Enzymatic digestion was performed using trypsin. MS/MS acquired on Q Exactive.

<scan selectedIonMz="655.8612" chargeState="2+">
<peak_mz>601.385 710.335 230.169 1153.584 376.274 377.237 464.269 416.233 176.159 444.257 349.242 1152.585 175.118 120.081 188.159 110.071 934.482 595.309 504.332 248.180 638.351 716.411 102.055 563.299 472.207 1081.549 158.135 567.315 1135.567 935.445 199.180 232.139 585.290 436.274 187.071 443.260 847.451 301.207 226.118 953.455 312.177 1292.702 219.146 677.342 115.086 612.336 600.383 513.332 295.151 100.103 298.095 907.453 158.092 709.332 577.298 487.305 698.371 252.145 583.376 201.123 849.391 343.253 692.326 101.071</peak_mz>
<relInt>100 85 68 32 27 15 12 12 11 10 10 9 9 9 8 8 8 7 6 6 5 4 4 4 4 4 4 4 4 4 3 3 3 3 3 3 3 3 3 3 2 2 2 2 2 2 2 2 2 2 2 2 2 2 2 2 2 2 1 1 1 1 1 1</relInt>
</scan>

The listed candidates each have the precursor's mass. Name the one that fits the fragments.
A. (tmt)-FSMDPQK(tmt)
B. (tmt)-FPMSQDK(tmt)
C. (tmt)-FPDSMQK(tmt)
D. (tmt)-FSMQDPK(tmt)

(tmt)-FSMDPQK(tmt), labeled A. Matched b and y ions per candidate: 11 for A, 4 for B, 5 for C and 8 for D.

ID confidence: 99%
Annotated peaks:
- 376.274: y1
- 504.332: y2
- 601.385: y3
- 716.411: y4
- 847.451: y5
- 934.482: y6
- 377.237: b1
- 464.269: b2
- 595.309: b3
- 710.335: b4
- 935.445: b6
- 487.305: y2-NH3
- 583.376: y3-H2O
- 577.298: b3-H2O
- 692.326: b4-H2O
- 349.242: a1
- 436.274: a2
- 567.315: a3
- 907.453: a6
- 226.118: PQ internal
- 101.071: immonium Q
- 120.081: immonium F
- 230.169: tag ion